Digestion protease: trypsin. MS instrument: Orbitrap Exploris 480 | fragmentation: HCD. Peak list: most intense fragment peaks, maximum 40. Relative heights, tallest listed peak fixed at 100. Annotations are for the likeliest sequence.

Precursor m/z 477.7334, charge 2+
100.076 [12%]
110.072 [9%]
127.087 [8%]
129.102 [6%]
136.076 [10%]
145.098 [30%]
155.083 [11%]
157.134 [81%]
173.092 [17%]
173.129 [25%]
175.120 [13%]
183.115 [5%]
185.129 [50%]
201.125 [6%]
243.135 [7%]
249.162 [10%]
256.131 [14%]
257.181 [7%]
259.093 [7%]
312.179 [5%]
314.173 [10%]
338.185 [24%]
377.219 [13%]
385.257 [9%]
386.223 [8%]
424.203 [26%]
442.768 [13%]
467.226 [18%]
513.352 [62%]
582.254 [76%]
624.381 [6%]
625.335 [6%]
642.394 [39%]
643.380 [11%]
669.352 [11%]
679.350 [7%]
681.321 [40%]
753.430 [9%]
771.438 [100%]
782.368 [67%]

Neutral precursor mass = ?
953.452 Da, from (m/z − 1.00728) × 2.

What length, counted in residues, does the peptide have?
It has 8 residues.

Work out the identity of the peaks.
m/z 175.120: y1 +R
m/z 338.185: y2 +Y
m/z 467.226: y3 +E
m/z 582.254: y4 +D
m/z 681.321: y5 +V
m/z 782.368: y6 +T
m/z 173.092: b2 +AT
m/z 155.083: b2-H2O
m/z 256.131: b3-H2O
m/z 145.098: a2
m/z 136.076: imm Y

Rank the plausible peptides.
ATTVDEYR
Confidence in the match: 99%
Other contenders: n/a

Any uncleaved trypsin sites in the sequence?
None.

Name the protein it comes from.
Iron-only hydrogenase maturation protein HydG (SAMN02745219_01259, A0A1M6ENG3, Desulfofundulus thermosubterraneus), residues 173 to 180.